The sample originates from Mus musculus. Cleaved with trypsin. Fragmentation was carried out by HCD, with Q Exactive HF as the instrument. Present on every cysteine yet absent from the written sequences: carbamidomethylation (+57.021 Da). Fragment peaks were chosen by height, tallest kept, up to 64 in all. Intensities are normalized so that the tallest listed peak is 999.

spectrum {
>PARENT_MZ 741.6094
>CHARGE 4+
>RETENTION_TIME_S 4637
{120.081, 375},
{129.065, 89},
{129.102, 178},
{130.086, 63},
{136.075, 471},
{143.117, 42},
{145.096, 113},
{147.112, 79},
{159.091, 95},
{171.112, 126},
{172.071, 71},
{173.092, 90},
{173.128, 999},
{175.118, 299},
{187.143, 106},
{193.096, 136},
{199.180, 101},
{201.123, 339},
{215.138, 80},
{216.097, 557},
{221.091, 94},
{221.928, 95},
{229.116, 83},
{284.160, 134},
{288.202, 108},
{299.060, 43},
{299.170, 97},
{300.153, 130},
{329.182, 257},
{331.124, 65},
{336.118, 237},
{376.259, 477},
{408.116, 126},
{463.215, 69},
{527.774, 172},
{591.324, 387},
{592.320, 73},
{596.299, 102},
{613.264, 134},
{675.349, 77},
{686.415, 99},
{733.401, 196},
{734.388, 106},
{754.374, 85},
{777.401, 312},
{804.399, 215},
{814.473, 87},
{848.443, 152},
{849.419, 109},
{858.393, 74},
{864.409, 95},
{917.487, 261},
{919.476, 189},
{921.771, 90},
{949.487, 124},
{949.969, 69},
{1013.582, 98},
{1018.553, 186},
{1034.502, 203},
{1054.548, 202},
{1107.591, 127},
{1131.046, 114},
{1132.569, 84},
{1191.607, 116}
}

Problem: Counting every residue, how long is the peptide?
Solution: 25 residues long.

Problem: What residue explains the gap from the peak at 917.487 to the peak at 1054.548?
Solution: The difference is 137.061, which corresponds to histidine (H), residue mass 137.059.

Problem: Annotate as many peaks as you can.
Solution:
  175.118 y(1) +R
  675.349 y(5)
  804.399 y(6) +E
  917.487 y(7) +L
  1054.548 y(8) +H
  527.774 y(8)(2+)
  1191.607 y(9) +H
  596.299 y(9)(2+)
  734.388 y(11)(2+) +YI
  849.419 y(13)(2+) +TE
  949.487 y(15)(2+) +SL
  1131.046 y(18)(2+) +PEH
  754.374 y(18)(3+)
  864.409 y(21)(3+) +SQD
  921.771 y(23)(3+) +TA
  201.123 b(2) +SL
  284.160 b(3)-H2O
  173.128 a(2)
  331.124 int. SQD
  136.075 Imm-Y

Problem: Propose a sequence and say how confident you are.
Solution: SLTASQDPEHSLTEYIHHLEMIQQR, 0.99